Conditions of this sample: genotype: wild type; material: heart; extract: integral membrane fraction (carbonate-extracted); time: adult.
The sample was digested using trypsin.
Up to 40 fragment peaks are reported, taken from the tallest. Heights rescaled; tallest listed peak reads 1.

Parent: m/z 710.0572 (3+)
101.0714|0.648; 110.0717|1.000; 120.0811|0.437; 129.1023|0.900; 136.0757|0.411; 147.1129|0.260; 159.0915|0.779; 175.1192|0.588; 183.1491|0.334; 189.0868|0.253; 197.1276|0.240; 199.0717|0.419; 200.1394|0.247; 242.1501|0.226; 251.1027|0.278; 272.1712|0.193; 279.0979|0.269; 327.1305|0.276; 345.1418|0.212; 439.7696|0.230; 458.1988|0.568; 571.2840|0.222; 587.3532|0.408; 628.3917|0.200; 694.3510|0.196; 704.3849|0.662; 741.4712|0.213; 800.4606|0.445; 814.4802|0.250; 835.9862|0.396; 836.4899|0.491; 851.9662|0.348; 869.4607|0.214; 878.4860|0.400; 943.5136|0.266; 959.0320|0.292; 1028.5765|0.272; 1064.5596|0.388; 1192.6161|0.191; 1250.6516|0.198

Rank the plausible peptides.
- REGDLPPLWWHIVTRPR (99%)

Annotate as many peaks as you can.
110.0717: imm. H
159.0915: imm. W
175.1192: y1
272.1712: y2
439.7696: y7^2
458.1988: b4
571.2840: b5
628.3917: y5
694.3510: b11^2
704.3849: precursor-17^3
741.4712: y6
835.9862: y13^2
836.4899: y13^2+i
878.4860: b8
1064.5596: b9
1250.6516: b10

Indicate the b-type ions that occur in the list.
b4, b5, b8, b9, b10 and b11.

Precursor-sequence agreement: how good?
Theoretical m/z = 710.0569, thus error = +0.4 ppm.